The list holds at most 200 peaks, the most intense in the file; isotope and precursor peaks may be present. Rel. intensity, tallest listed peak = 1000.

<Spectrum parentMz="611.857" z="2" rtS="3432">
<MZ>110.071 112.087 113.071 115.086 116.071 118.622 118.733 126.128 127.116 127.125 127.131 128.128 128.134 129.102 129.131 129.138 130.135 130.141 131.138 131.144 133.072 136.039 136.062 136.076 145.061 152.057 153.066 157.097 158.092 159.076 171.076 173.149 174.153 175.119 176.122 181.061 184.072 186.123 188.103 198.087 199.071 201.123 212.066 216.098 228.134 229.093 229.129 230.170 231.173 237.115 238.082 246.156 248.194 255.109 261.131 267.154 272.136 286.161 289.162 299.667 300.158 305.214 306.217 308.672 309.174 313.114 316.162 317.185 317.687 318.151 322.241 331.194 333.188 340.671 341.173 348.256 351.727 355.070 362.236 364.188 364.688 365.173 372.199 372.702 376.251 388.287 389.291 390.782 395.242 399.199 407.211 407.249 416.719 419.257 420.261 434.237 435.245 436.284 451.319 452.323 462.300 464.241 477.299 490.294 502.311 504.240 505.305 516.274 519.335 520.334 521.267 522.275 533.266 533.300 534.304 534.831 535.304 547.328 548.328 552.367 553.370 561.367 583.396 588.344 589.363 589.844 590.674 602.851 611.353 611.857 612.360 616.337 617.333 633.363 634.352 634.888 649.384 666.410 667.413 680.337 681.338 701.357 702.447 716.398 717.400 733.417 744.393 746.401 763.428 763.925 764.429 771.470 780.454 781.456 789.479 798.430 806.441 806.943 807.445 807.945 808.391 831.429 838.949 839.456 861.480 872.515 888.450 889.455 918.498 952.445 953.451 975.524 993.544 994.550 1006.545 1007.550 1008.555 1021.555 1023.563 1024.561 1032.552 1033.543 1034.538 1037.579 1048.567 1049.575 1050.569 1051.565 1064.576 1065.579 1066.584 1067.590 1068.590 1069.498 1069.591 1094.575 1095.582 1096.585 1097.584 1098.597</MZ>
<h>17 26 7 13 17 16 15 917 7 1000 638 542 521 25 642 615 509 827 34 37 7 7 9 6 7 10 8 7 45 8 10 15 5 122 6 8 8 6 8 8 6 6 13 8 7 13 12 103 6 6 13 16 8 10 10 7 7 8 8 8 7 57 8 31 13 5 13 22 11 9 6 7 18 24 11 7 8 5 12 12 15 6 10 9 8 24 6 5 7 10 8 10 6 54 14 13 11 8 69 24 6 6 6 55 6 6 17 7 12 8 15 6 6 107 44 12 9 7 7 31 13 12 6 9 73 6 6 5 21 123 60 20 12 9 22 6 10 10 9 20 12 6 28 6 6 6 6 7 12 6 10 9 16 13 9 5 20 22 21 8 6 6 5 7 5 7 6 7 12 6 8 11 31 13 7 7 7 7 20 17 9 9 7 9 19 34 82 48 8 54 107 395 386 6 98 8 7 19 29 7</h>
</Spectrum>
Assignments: 175.119 = y1; 246.156 = y2; 333.188 = y3; 434.237 = y4; 521.267 = y5; 634.352 = y6; 733.417 = y7; 861.480 = y8; 362.236 = b1; 490.294 = b2; 589.363 = b3; 702.447 = b4; 789.479 = b5; 158.092 = y1-NH3; 229.129 = y2-NH3; 316.162 = y3-NH3; 504.240 = y5-NH3; 616.337 = y6-H2O; 308.672 = y6-H2O^2; 716.398 = y7-NH3; 771.470 = b5-H2O; 872.515 = b6-H2O; 462.300 = a2; 561.367 = a3; 602.851 = precursor-H2O^2; 611.857 = precursor^2; 112.087 = immonium R-NH3; 305.214 = whole tag; 126.128 = reporter; 127.125 = reporter; 127.131 = reporter; 128.128 = reporter; 128.134 = reporter; 129.131 = reporter; 129.138 = reporter; 130.135 = reporter; 130.141 = reporter; 131.138 = reporter; 131.144 = reporter; 176.122 = y1+i; 306.217 = whole tag+i; 309.174 = y6-H2O^2+i; 522.275 = y5+i; 612.360 = precursor^2+i
Assignment: [TMTpro]-GQVLSTSAR
ID confidence: high, 99%
Modified residues: a TMTpro tag on the N-terminus | Molecular formula: C45[13C]7H92N14[15N]2O17 | Theoretical neutral mass: 1221.7002 Da | Matched intensity: 70% | Cleavages seen: 8 of 8 | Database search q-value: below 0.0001 | Protein match: Titin (TTN, Q8WZ42) | Protein positions: 33525-33533 | Taxon: Homo sapiens | Neutral mass: 1221.699 Da
Probable second peptide in the scan: [TMTpro]-NNM[Oxidation]QSGVNNTK[TMTpro] [z=3] - 451.319 = y1; 533.300 = b2; 552.367 = y2; 666.410 = y3; 680.337 = b3; 780.454 = y4; 808.391 = b4; 952.445 = b6

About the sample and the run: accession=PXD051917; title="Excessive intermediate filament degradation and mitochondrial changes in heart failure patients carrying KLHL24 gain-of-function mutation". Sample species: Homo sapiens. The protease used was trypsin. The spectra come from Orbitrap Exploris 480, and fragmentation was by HCD.